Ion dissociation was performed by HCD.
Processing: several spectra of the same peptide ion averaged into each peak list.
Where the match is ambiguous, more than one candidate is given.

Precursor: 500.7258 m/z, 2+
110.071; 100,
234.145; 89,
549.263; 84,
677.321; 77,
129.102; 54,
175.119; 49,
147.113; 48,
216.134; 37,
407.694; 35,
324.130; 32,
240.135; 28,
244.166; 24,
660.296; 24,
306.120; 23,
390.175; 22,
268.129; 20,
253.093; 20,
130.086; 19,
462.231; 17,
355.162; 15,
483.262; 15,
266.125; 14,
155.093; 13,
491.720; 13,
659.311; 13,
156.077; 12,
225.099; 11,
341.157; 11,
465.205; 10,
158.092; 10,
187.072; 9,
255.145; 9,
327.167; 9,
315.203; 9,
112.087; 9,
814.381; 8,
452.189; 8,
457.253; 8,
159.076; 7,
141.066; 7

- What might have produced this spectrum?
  {"ADHQSGTER": "99%"}

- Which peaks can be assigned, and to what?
  110.071 immonium H, 112.087 immonium R-NH3, 158.092 y(1)-NH3, 159.076 a(2), 175.119 y(1), 187.072 b(2), 225.099 internal DH-CO, 253.093 internal DH, 266.125 internal HQ, 306.120 b(3)-H2O, 324.130 b(3), 407.694 y(7)++, 452.189 b(4), 462.231 y(4), 465.205 y(8)++, 491.720 p-H2O++, 549.263 y(5), 659.311 y(6)-H2O, 660.296 y(6)-NH3, 677.321 y(6), 814.381 y(7)

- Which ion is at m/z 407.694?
  At m/z 407.694: y(7)++, corresponding to the last 7 residues (HQSGTER), charge 2+.

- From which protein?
  3-deoxy-manno-octulosonate cytidylyltransferase (kdsB, P04951), residues 70 to 78.

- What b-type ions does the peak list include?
  b2, b3 and b4.